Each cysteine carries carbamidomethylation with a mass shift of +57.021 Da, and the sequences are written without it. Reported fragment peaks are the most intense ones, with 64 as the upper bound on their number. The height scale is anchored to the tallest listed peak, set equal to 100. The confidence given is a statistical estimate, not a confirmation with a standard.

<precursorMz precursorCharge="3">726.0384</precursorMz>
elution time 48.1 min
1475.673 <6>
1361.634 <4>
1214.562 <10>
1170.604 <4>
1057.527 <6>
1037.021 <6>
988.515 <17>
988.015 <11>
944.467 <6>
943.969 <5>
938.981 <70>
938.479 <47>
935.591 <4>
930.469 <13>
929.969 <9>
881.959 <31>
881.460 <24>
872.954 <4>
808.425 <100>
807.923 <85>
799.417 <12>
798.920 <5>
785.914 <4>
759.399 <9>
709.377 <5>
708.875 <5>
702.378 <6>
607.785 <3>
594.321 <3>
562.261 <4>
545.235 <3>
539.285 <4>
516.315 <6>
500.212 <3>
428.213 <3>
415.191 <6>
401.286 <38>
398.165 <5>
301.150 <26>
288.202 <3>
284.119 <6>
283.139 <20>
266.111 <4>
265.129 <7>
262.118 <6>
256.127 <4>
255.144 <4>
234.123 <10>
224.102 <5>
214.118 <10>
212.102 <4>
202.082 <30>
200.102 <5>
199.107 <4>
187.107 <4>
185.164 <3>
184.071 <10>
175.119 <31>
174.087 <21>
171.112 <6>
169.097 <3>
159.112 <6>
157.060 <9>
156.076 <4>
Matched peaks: {"175.119": "y1", "288.202": "y2", "401.286": "y3", "516.315": "y4", "702.378": "y6", "594.321": "y10^2", "708.875": "y12^2", "759.399": "y13^2", "807.923": "y14^2", "881.460": "y15^2", "938.479": "y16^2", "988.015": "y17^2", "202.082": "b2", "301.150": "b3", "415.191": "b4", "562.261": "b5", "1057.527": "y9-NH3", "1170.604": "y10-NH3", "798.920": "y14-H2O^2", "799.417": "y14-NH3^2", "929.969": "y16-NH3^2", "184.071": "b2-H2O", "283.139": "b3-H2O", "398.165": "b4-NH3", "545.235": "b5-NH3", "174.087": "a2", "159.112": "int. SV-CO", "169.097": "int. SV-H2O", "171.112": "int. PT-CO", "187.107": "int. SV", "199.107": "int. PT", "214.118": "int. VN", "234.123": "int. NF-CO", "262.118": "int. NF", "428.213": "int. PTTQ", "709.377": "y12^2 iso1", "808.425": "y14^2 iso1", "881.959": "y15^2 iso1", "930.469": "y16-NH3^2 iso1", "938.981": "y16^2 iso1", "988.515": "y17^2 iso1"}
ID: NSVNFPTTQLSERGEDIIR (confident, 99%)
Modified residues: none
Formula: C92H150N28O33
Calculated monoisotopic mass: 2175.0920 Da
Intensity explained: 86%
Bonds covered: 12 of 18
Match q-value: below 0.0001
Taxon: Phaeodactylum tricornutum
Neutral mass: 2175.093 Da
Order not fixed by the main ion series: N1-S2, T8-Q9, L10-R13, G14-E15

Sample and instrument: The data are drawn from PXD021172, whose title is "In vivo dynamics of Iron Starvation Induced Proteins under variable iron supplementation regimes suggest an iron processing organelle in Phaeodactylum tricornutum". Sample species: Phaeodactylum tricornutum. Cleaved with trypsin. The peptides were measured on Q Exactive Plus.